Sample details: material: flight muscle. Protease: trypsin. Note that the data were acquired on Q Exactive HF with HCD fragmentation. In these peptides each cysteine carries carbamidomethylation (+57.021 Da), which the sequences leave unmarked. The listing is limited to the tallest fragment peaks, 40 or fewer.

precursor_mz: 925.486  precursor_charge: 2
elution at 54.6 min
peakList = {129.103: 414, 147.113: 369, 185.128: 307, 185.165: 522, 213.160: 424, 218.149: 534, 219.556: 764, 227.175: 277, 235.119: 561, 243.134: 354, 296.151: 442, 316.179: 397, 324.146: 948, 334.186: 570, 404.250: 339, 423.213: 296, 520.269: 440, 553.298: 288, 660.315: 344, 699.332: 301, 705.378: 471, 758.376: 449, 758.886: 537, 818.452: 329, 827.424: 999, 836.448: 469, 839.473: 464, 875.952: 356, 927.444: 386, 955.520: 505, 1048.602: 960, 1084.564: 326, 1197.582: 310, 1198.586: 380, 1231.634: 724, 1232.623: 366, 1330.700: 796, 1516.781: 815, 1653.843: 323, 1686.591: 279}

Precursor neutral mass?
Neutral mass = 2 × (m/z − 1.00728) = 1848.957 Da.

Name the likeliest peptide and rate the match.
VPHWVFEHLTAESVAK, 0.99

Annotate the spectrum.
129.103 (y1-H2O) | 147.113 (y1) | 218.149 (y2) | 235.119 (internal-PH) | 296.151 (internal-HW-CO) | 316.179 (b3-H2O) | 324.146 (internal-HW) | 334.186 (b3) | 404.250 (y4) | 423.213 (internal-HWV) | 520.269 (b4) | 705.378 (y7) | 758.376 (b13-H2O^2+) | 758.886 (y13^2+) | 818.452 (y8) | 827.424 (y14^2+) | 875.952 (y15^2+) | 955.520 (y9) | 1084.564 (y10) | 1231.634 (y11) | 1330.700 (y12) | 1516.781 (y13) | 1653.843 (y14)

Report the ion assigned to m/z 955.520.
The ion y9 gives the peak at m/z 955.520; it corresponds to the last 9 residues (HLTAESVAK), charge 1+.